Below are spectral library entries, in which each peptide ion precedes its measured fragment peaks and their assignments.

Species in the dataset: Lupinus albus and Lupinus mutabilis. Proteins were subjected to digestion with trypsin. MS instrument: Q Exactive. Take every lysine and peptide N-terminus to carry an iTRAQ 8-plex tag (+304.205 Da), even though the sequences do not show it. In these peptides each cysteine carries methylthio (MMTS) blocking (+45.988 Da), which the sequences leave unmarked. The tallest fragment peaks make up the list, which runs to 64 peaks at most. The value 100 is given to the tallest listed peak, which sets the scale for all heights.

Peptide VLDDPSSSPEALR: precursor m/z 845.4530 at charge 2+
110.074 | 9
129.086 | 6
136.078 | 17
139.089 | 4
141.099 | 11
143.106 | 21
145.107 | 28
147.112 | 10
159.102 | 7
161.113 | 7
163.111 | 10
175.120 | 14 (y1)
199.106 | 6
201.182 | 35
203.186 | 10
205.193 | 5
213.097 | 6
219.196 | 25
221.196 | 7
223.191 | 5
227.105 | 7
246.159 | 4
289.164 | 4
305.213 | 20 (tag ion)
359.227 | 9
376.277 | 7
390.301 | 4
404.282 | 38 (b1)
418.295 | 18
420.236 | 10
451.318 | 15
471.175 | 4
517.365 | 8 (b2)
548.372 | 14
563.823 | 16
585.329 | 5
602.302 | 9
632.391 | 16 (b3)
647.313 | 4
669.861 | 17
720.414 | 6
734.378 | 13
747.420 | 37 (b4)
787.382 | 13
798.901 | 20
813.478 | 5
819.486 | 7
836.451 | 8 (precursor-H2O(2+))
911.440 | 6
915.444 | 6
925.481 | 4 (y9-H2O)
943.486 | 100 (y9)
1058.511 | 15 (y10)
1105.558 | 5
1126.633 | 11
1141.552 | 6
1173.543 | 12 (y11)
1269.612 | 20
1286.623 | 25 (y12)
1338.696 | 4
1383.711 | 8
1385.695 | 33
1470.713 | 6
1545.803 | 7
Confidence in the match: 0.99

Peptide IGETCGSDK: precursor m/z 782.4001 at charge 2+
136.078 | 15
139.088 | 24
141.096 | 21
143.105 | 41
145.108 | 50
147.112 | 19
149.118 | 22
157.100 | 8
159.100 | 10
161.113 | 13
163.111 | 16
171.116 | 7
181.099 | 13
188.126 | 14
199.111 | 12
201.186 | 90
203.186 | 26
205.193 | 38
219.196 | 69
221.196 | 21
223.180 | 37
272.174 | 6
305.212 | 37 (tag ion)
362.233 | 12
374.233 | 9
390.298 | 9 (a1)
418.295 | 46 (b1)
451.318 | 94 (y1)
454.207 | 8
466.762 | 8
475.317 | 10 (b2)
491.276 | 16
566.344 | 31 (y2)
568.242 | 11
604.362 | 13 (b3)
639.324 | 8
654.338 | 14
656.860 | 6
667.319 | 11
705.408 | 6 (b4)
710.403 | 7 (y4)
742.436 | 9
750.927 | 100
753.395 | 12
773.403 | 15 (precursor-H2O(2+))
857.459 | 8
868.433 | 24
928.500 | 7
951.470 | 9
960.438 | 10 (y6)
1015.531 | 17
1050.540 | 6
1113.499 | 19
1130.524 | 9
1146.505 | 28 (y8)
1196.643 | 27
1241.598 | 8
1259.600 | 71
1341.603 | 8
1345.627 | 15
1397.665 | 7
1401.691 | 9
1415.693 | 12
1419.704 | 13
Confidence in the match: 0.99